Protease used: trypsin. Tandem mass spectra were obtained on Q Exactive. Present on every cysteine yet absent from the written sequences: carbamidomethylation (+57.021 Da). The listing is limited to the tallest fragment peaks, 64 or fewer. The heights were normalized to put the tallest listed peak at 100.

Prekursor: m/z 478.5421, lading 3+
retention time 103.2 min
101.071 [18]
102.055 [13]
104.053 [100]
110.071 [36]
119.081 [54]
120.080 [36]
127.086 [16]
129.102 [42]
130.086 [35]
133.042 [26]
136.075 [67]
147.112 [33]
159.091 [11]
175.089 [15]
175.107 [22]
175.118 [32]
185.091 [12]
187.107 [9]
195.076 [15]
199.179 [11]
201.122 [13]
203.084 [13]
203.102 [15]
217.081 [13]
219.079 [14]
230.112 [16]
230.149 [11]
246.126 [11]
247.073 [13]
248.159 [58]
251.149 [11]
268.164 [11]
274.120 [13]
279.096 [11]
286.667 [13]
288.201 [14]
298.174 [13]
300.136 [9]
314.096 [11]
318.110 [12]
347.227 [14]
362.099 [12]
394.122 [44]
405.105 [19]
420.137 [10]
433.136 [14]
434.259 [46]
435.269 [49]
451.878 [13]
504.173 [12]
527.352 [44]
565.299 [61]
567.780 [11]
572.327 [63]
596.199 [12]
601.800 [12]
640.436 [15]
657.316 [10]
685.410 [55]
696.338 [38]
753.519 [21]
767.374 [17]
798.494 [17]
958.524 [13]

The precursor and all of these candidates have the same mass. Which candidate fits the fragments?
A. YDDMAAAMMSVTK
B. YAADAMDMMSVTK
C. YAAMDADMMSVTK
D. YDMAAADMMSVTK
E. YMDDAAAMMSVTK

A = YDDMAAAMMSVTK. Count of matched b and y ions: 10 for A, 6 for B, 6 for C, 7 for D and 8 for E.

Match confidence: confident, 99%
Identified fragments: 104.05 imm(M); 136.08 imm(Y); 565.30 y5; 248.16 y2; 434.26 y4; 394.12 b3; 129.10 y1-H2O; 696.34 y6; 130.09 y1-NH3; 147.11 y1; 767.37 y7; 433.14 int DDMA; 347.23 y3; 274.12 int MAA; 318.11 int DMA; 596.20 b5; 362.10 int DDM; 230.15 y2-H2O; 279.10 b2
Further peaks fit a co-eluting peptide: TQDECILHFLR (3+), giving 175.12 y1; 230.11 b2; 288.20 y2; 435.27 y3; 572.33 y4; 685.41 y5; 798.49 y6; 958.52 y7